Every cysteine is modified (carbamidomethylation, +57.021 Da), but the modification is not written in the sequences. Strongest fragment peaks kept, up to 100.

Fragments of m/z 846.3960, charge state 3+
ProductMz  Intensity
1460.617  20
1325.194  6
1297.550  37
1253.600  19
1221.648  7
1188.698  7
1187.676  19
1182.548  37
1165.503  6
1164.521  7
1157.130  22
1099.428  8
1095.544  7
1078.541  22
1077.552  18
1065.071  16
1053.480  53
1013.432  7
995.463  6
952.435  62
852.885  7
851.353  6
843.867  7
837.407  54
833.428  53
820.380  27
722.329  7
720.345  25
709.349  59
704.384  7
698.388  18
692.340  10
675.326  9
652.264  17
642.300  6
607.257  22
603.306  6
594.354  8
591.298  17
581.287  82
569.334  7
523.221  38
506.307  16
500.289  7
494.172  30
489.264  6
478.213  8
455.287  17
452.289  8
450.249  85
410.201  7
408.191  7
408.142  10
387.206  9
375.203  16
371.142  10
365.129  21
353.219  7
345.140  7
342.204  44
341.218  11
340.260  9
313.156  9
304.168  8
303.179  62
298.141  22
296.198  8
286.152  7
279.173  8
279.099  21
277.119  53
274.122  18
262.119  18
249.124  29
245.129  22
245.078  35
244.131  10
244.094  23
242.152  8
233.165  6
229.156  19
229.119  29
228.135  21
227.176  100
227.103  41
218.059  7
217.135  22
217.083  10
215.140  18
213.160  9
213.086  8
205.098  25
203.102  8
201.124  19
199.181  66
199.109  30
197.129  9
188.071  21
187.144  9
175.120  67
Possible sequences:
- ILLCGFEPFYDETDQQMFQR	0.99
Modified residues: only the fixed ones
Formula: C114H165N27O35S2
Mass error: +10.2 ppm
Cleavages seen: 15 of 19
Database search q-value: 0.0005
Measured neutral mass: 2536.166 Da
Peptide ends: one end was not made by the enzyme
Residues the ladder does not order: G5-F6, P8-F9, D11-E12
Peak annotations: 175.120 is y1; 303.179 is y2; 450.249 is y3; 581.287 is y4; 709.349 is y5; 837.407 is y6; 952.435 is y7; 1053.480 is y8; 1297.550 is y10; 1460.617 is y11; 227.176 is b2; 340.260 is b3; 500.289 is b4; 704.384 is b6; 833.428 is b7; 1077.552 is b9; 286.152 is y2-NH3; 820.380 is y6-NH3; 1164.521 is y9-H2O; 1165.503 is y9-NH3; 843.867 is y13-H2O^2+; 199.181 is a2; 199.109 is int. EP-CO; 205.098 is int. GF; 217.083 is int. TD; 217.135 is int. PF-CO; 218.059 is int. CG; 227.103 is int. EP; 244.094 is int. DQ; 245.078 is int. DE; 245.129 is int. PF; 249.124 is int. FE-CO; 274.122 is int. LC; 277.119 is int. FE; 279.099 is int. YD; 345.140 is int. TDQ; 365.129 is int. CGF; 387.206 is int. LLC; 408.142 is int. YDE; 408.191 is int. PFY; 478.213 is int. LCGF; 494.172 is int. CGFE; 523.221 is int. PFYD; 652.264 is int. PFYDE

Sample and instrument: The biological material was derived from Nematostella vectensis. Recorded for this sample: material: whole polyps (3 females pooled); strain: North Carolina population; treatment: control (20 °C, normal conditions). Proteolysis was carried out with trypsin. The mass spectrometer used was Q Exactive, with HCD as the fragmentation method.